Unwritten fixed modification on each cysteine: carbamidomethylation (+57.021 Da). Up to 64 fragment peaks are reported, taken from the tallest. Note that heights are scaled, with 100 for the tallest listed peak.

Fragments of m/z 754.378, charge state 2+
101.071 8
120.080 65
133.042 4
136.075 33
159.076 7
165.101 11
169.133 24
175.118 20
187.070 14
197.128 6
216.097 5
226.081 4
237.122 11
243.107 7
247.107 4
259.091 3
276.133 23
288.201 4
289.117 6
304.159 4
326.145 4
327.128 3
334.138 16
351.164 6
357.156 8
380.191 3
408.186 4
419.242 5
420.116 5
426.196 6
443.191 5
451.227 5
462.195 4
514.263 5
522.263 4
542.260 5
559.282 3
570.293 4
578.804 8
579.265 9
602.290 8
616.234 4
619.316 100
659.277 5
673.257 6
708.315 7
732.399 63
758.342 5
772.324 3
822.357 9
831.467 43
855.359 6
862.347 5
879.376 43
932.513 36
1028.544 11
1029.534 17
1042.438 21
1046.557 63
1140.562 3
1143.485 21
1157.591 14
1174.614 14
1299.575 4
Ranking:
- DAFQNTVLPAFER (confidence 0.99)
Modifications: none
Share of listed intensity explained: 64%
Bonds covered: 11 of 12
Protein match: Enhancer of mRNA-decapping protein 4-like isoform X1 (LOC116289775, A0A6P8H813)
Location: 1065-1077
Observed mass: 1506.741 Da
Stretches of unproven order: D1-A2
Identified fragments:
* 101.071 = imm. Q
* 120.080 = imm. F
* 159.076 = a2
* 175.118 = y1
* 187.070 = b2
* 216.097 = int(NT)
* 243.107 = int(QN)
* 276.133 = int(FQ)
* 304.159 = y2
* 334.138 = b3
* 451.227 = y3
* 462.195 = b4
* 522.263 = y4
* 578.804 = y10-H2O²⁺
* 602.290 = y5-NH3
* 619.316 = y5
* 659.277 = b6-H2O
* 732.399 = y6
* 758.342 = b7-H2O
* 831.467 = y7
* 932.513 = y8
* 1028.544 = y9-H2O
* 1029.534 = y9-NH3
* 1046.557 = y9
* 1157.591 = y10-NH3
* 1174.614 = y10

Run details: The sample was sourced from Actinia fragacea. Experimental condition: extract: SDT buffer protein extract, trypsin digest. The proteins were cleaved with trypsin. Instrument: Q Exactive HF; fragmentation: HCD.